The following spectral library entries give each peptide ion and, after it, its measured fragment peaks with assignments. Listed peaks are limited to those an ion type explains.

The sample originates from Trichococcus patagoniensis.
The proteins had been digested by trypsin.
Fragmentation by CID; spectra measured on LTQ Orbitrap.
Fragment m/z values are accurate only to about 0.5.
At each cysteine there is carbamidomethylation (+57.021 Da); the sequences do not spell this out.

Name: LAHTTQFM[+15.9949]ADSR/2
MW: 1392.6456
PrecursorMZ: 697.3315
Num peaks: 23
262.04 30 y2
322.12 5 b3
377.15 2 y3
423.07 5 b4
524.21 3 b5
595.08 2 y5
596.34 62 y10-H2O(2+)
605.35 72 y10(2+)
652.13 12 b6
688.54 100 precursor-H2O(2+)
742.25 22 y6
799.27 3 b7
853.19 3 y7-NH3
870.19 14 y7
946.19 4 b8
971.23 30 y8
972.32 4 y8+i
1054.28 2 y9-H2O
1072.35 39 y9
1073.51 5 y9+i
1114.25 15 b10-H2O
1132.22 34 b10
1133.37 8 b10+i
Estimated confidence: very strong

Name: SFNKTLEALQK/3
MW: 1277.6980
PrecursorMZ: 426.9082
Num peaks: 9
207.00 21 a2
234.90 12 b2
388.12 5 y3
459.22 10 y4
465.77 3 y8(2+)
522.79 100 y9(2+)
588.05 14 y5
589.10 2 y5+i
596.31 7 y10(2+)
Estimated confidence: very strong

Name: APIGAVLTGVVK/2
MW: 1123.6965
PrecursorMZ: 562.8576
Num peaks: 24
168.77 5 b2
264.05 2 b3-H2O
281.95 5 b3
339.23 11 b4
382.23 6 a5
402.34 8 y4
410.29 11 b5
478.63 7 y10(2+)
503.29 13 y5
509.10 18 b6
527.36 47 y11(2+)
553.56 8 precursor-H2O(2+)
598.25 3 y6-H2O
616.25 36 y6
622.03 9 b7
705.22 4 b8-H2O
715.34 40 y7
723.19 7 b8
786.44 20 y8
843.31 100 y9
879.42 10 b10
956.31 45 y10
960.47 2 b11-H2O
978.49 9 b11
Estimated confidence: very strong

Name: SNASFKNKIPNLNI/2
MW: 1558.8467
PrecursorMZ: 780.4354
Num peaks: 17
488.91 9 b5-H2O
506.98 6 b5
570.14 100 y5
571.24 10 y5+i
600.76 11 y10(2+)
657.85 10 b12(2+)
679.97 11 y12(2+)
683.21 14 y6
714.76 35 b13(2+)
770.95 57 precursor-H2O(2+)
877.34 13 b8
925.29 6 y8
972.19 44 b9-H2O
990.28 91 b9
991.24 18 b9+i
1053.70 16 y9
1087.50 8 b10
Estimated confidence: very strong